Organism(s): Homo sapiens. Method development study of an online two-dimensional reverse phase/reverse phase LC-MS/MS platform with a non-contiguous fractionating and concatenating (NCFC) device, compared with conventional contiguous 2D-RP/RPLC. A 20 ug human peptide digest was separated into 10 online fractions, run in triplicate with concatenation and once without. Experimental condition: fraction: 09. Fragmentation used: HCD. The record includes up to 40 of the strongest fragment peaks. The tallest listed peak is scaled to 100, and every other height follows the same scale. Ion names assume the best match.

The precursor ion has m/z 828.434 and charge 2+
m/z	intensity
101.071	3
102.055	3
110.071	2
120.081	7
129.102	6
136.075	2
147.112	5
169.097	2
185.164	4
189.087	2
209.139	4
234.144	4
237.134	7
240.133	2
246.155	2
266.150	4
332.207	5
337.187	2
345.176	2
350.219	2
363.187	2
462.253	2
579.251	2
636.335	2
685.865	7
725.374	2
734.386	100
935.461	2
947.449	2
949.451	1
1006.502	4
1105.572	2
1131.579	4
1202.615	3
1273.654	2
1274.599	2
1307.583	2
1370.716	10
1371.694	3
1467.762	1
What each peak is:
147.112 → y1 +K
234.144 → y2 +S
363.187 → y3 +E
462.253 → y4 +V
1131.579 → y10
1202.615 → y11 +A
1273.654 → y12 +A
1370.716 → y13 +P
685.865 → y13^2
1467.762 → y14 +P
734.386 → y14^2
189.087 → b2 +ST
129.102 → y1-H2O
345.176 → y3-H2O
725.374 → y14-H2O^2
169.097 → int(PA)
240.133 → int(PAA)
266.150 → int(PPA)
337.187 → int(PPAA)
101.071 → Q immonium
102.055 → E immonium
Peptide matches:
#1 STPPAAALDLQEVESK - fairly high, 90%
Chemical formula: C71H118N18O27 | Order not shown by the fragments: S1-T2, A7-E12